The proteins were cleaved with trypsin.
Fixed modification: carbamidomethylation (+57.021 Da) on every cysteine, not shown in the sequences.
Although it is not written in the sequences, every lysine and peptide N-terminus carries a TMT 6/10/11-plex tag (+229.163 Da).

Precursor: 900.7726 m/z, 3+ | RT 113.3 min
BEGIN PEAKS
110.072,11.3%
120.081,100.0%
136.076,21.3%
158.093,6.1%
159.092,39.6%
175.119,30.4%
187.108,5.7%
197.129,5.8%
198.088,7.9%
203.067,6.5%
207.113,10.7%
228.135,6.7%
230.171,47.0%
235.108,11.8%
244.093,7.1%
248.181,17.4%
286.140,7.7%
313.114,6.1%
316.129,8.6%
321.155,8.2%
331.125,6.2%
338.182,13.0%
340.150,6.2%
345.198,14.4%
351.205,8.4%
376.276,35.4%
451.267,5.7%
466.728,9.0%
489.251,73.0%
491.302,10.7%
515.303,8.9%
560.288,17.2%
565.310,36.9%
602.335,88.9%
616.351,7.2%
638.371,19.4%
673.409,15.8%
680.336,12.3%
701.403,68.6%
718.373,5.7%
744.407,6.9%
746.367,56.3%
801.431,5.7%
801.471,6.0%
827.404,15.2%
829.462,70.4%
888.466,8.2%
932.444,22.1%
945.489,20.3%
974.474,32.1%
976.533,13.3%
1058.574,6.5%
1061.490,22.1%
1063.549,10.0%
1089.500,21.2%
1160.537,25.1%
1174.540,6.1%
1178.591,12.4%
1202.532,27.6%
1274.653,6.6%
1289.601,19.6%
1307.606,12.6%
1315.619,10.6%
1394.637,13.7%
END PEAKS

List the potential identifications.
SGDLVQFSDQSFADFFDNLYR
Estimated confidence: 0.90

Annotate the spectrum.
| m/z | ion |
|---|---|
| 120.081 | F immonium |
| 602.335 | b(4) |
| 489.251 | b(3) |
| 829.462 | b(6) |
| 701.403 | b(5) |
| 230.171 | intact tag |
| 565.310 | y(4) |
| 974.474 | y(7) |
| 175.119 | y(1) |
| 1160.537 | y(9) |
| 136.076 | Y immonium |
| 1089.500 | y(8) |
| 673.409 | a(5) |
| 827.404 | y(6) |
| 1394.637 | y(11) |
| 976.533 | b(7) |
| 338.182 | y(2) |
| 1307.606 | y(10) |
| 1178.591 | b(9) |
| 680.336 | y(5) |
| 235.108 | int. FS |
| 207.113 | int. FS-CO |
| 321.155 | y(2)-NH3 |
| 286.140 | int. GDL |
| 244.093 | int. DQ |
| 228.135 | int. VQ |
| 203.067 | int. SD |
| 331.125 | int. SDQ |
| 158.093 | y(1)-NH3 |
| 313.114 | int. SDQ-H2O |
| 801.471 | a(6) |
| 451.267 | y(3) |

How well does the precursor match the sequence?
The expected m/z is 900.7642, making the error +9.4 ppm.

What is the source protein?
HAD-superfamily IA hydrolase, REG-2-like (Synpcc7942_2509, Q31K80), residues 85 to 105.